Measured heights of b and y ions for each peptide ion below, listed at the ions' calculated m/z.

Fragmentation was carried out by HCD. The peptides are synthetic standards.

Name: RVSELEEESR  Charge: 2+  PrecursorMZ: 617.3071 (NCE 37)
175.119[33] = y1
256.177[3] = b2
262.151[100] = y2
343.209[3] = b3
357.693[1] = b6(2+)
391.194[17] = y3
472.251[18] = b4
520.236[19] = y4
585.336[14] = b5
649.279[7] = y5
714.378[33] = b6
762.363[17] = y6
843.421[37] = b7
891.405[6] = y7
972.463[39] = b8
978.437[33] = y8
1059.495[9] = b9
1077.506[30] = y9

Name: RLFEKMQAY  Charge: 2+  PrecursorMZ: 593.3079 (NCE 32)
182.081[42] = y1
253.118[22] = y2
270.192[11] = b2
337.703[5] = b5(2+)
381.177[9] = y3
403.223[15] = b6(2+)
417.261[22] = b3
467.252[28] = b7(2+)
502.771[35] = b8(2+)
546.303[100] = b4
640.312[4] = y5
674.398[69] = b5
805.439[50] = b6
933.497[24] = b7
1004.535[4] = b8

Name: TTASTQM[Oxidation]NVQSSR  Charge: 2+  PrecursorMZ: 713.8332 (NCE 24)
203.103[22] = b2
262.151[22] = y2
349.183[47] = y3
361.172[18] = b4
477.242[61] = y4
533.751[19] = y9(2+)
577.267[48] = y10(2+)
612.786[100] = y11(2+)
837.388[46] = y7
965.447[54] = y8
1066.495[27] = y9
1153.527[67] = y10
1224.564[32] = y11

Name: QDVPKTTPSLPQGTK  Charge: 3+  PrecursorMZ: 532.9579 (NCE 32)
147.113[11] = y1
244.093[10] = b2
248.160[3] = y2
265.650[20] = y5(2+)
305.182[11] = y3
322.192[1] = y6(2+)
343.161[7] = b3
414.235[37] = y8(2+)
433.241[5] = y4
464.759[2] = y9(2+)
515.282[8] = y10(2+)
530.293[100] = y5
568.309[2] = b5
579.330[3] = y11(2+)
627.856[19] = y12(2+)
643.377[12] = y6
677.390[6] = y13(2+)
725.880[1] = b14(2+)
730.409[20] = y7
734.904[3] = y14(2+)
770.404[3] = b7
827.462[43] = y8
928.510[6] = y9
954.489[2] = b9
1029.557[7] = y10

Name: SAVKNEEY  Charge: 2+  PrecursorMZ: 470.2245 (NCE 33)
182.081[100] = y1
258.145[4] = b3
315.166[2] = b6(2+)
386.240[19] = b4
500.283[10] = b5
629.325[42] = b6
758.368[24] = b7

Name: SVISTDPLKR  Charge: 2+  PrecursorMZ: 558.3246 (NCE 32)
175.119[10] = y1
187.108[45] = b2
300.192[11] = b3
303.214[2] = y2
365.216[5] = y6(2+)
387.224[3] = b4
408.732[22] = y7(2+)
465.274[51] = y8(2+)
513.351[82] = y4
514.809[3] = y9(2+)
628.378[12] = y5
729.425[27] = y6
816.457[100] = y7
929.541[64] = y8

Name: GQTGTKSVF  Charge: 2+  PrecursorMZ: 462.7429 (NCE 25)
166.086[86] = y1
186.087[61] = b2
265.155[3] = y2
287.135[14] = b3
370.203[5] = y7(2+)
480.282[6] = y4
573.299[2] = b6
581.329[6] = y5
638.351[38] = y6
660.331[8] = b7
739.398[100] = y7
759.400[24] = b8

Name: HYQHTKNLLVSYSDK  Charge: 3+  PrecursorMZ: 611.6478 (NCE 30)
147.113[49] = y1
262.140[26] = y2
283.627[12] = b4(2+)
301.130[40] = b2
334.151[10] = b5(2+)
349.172[38] = y3
398.198[65] = b6(2+)
429.188[18] = b3
455.220[63] = b7(2+)
511.762[87] = b8(2+)
566.247[24] = b4
568.304[71] = b9(2+)
583.824[18] = y10(2+)
599.267[85] = y5
617.838[31] = b10(2+)
634.348[13] = y11(2+)
661.354[15] = b11(2+)
667.295[19] = b5
698.336[100] = y6
702.878[13] = y12(2+)
742.886[6] = b12(2+)
766.907[15] = y13(2+)
795.390[9] = b6
811.420[74] = y7
843.915[13] = b14(2+)
848.439[35] = y14(2+)
924.504[29] = y8
1038.547[51] = y9
1166.642[6] = y10
1267.689[7] = y11

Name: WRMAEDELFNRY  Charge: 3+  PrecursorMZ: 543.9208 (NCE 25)
182.081[7] = y1
300.150[9] = y4(2+)
337.658[1] = b5(2+)
338.182[4] = y2
356.692[6] = y5(2+)
395.171[6] = b6(2+)
452.225[30] = y3
459.692[11] = b7(2+)
516.234[6] = b8(2+)
545.265[4] = b4
599.294[100] = y4
674.308[10] = b5
712.378[28] = y5
722.338[1] = y11(2+)
724.841[4] = b11(2+)
789.335[21] = b6
841.420[4] = y6
918.377[67] = b7
956.447[3] = y7
1031.462[15] = b8

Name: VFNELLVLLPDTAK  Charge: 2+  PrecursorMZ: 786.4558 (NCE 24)
147.113[2] = y1
218.150[2] = y2
247.144[13] = b2
319.198[5] = y3
361.187[12] = b3
434.225[2] = y4
490.230[27] = b4
531.277[97] = y5
603.314[34] = b5
644.361[83] = y6
716.398[36] = b6
757.445[98] = y7
815.466[21] = b7
856.514[100] = y8
928.550[18] = b8
969.598[81] = y9
1041.634[7] = b9
1082.682[27] = y10
1211.725[9] = y11
1325.767[14] = y12

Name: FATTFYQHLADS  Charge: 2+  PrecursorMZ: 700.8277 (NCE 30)
106.050[7] = y1
219.113[100] = b2
221.077[23] = y2
320.160[26] = b3
405.198[4] = y4
421.208[4] = b4
490.727[4] = y8(2+)
498.732[2] = b8(2+)
542.257[55] = y5
568.277[4] = b5
591.775[3] = y10(2+)
670.315[15] = y6
833.379[37] = y7
980.447[38] = y8
996.457[4] = b8
1081.495[26] = y9
1109.542[3] = b9
1180.579[5] = b10
1182.543[30] = y10
1253.580[9] = y11